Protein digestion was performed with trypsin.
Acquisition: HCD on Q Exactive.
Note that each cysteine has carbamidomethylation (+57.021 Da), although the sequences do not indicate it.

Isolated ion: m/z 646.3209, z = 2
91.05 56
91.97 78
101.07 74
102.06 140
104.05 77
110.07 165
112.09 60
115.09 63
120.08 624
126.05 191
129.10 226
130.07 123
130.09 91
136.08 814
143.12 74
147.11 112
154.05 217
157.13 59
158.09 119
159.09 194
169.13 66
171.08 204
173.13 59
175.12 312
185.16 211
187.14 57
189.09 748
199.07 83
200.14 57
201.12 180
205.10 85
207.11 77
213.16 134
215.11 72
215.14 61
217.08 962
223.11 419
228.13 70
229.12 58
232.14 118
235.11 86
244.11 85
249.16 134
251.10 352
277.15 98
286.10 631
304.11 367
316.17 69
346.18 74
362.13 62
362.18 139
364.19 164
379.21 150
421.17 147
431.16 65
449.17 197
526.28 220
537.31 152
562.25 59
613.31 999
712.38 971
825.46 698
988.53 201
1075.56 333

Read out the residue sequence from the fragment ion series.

The precursor is at m/z 646.3209, its charge is 2+, and its neutral mass is 1290.627 Da.

y series, read from the C-terminus, starting from water plus a proton (19.018):
y1 175.12: +156.10 = R
y2 232.14: +57.02 = G
y3 379.21: +147.07 = F
y4 526.28: +147.07 = F
y5 613.31: +87.03 = S
y6 712.38: +99.07 = V
y7 825.46: +113.08 = L/I
y8 988.53: +163.07 = Y
y9 1075.56: +87.03 = S
Remainder from the last y ion to MH+: 216.07 = a gap consistent with D + T, or E + S

Reading the b ions from the N-terminus, with a proton (1.007) as the start:
b2 217.08: +216.07 = a gap consistent with D + T, or E + S
b3 304.11: +87.03 = S

These singly charged ions give only part of the sequence: {216.07}SYLVSFFGR. L = Leu or Ile.

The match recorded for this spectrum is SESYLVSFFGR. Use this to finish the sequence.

- SE: calculated 216.075, observed 216.07
The whole peptide comes to 1290.624 Da, against 1290.627 measured.

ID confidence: almost certain
Assigned peaks:
  102.06 Imm-E
  112.09 Imm-R-NH3
  120.08 Imm-F
  136.08 Imm-Y
  158.09 y1-NH3
  175.12 y1
  185.16 internal-LV-CO
  189.09 a2
  199.07 b2-H2O
  205.10 internal-FG
  207.11 internal-SF-CO
  213.16 internal-LV
  215.11 y2-NH3
  217.08 b2
  223.11 internal-SY-CO
  232.14 y2
  235.11 internal-SF
  249.16 internal-YL-CO
  251.10 internal-SY
  277.15 internal-YL
  286.10 b3-H2O
  304.11 b3
  346.18 internal-SYL-H2O
  362.18 y3-NH3
  364.19 internal-SYL
  379.21 y3
  449.17 b4-H2O
  526.28 y4
  562.25 b5-H2O
  613.31 y5
  712.38 y6
  825.46 y7
  988.53 y8
  1075.56 y9